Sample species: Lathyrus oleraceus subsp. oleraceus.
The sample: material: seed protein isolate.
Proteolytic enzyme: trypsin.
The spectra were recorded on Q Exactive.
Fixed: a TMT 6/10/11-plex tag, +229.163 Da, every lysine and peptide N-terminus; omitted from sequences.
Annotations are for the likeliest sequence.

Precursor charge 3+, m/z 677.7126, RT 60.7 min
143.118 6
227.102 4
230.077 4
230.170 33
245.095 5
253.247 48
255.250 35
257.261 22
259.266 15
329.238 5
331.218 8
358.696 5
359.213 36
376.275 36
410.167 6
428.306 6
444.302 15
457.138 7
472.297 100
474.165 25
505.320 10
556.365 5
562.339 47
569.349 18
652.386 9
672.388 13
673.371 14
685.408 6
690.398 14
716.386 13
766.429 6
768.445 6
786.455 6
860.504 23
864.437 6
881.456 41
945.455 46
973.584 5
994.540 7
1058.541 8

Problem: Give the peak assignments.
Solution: 376.275 [y1 +K], 505.320 [y2 +E], 562.339 [y3 +G], 690.398 [y4 +Q], 860.504 [y6 +GL], 973.584 [y7 +I], 359.213 [b1 +E], 472.297 [b2 +I], 569.349 [b3 +P], 716.386 [b4 +M(ox)], 945.455 [b6 +ND], 1058.541 [b7 +L], 672.388 [y4-H2O], 673.371 [y4-NH3], 786.455 [y5-NH3], 652.386 [b4-CH4SO], 766.429 [b5-CH4SO], 881.456 [b6-CH4SO], 994.540 [b7-CH4SO], 331.218 [a1], 444.302 [a2], 230.077 [ND internal], 245.095 [PM(ox) internal], 474.165 [PM(ox)ND internal], 230.170 [intact tag]

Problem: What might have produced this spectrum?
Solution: EIPM(ox)NDLIGLQGEK [high, 99%]

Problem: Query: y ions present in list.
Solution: y1, y2, y3, y4, y6 and y7.

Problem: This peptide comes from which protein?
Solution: Alpha-dioxygenase PIOX (alphaDOX1, Q5GQ66, Pisum sativum), residues 420 to 433.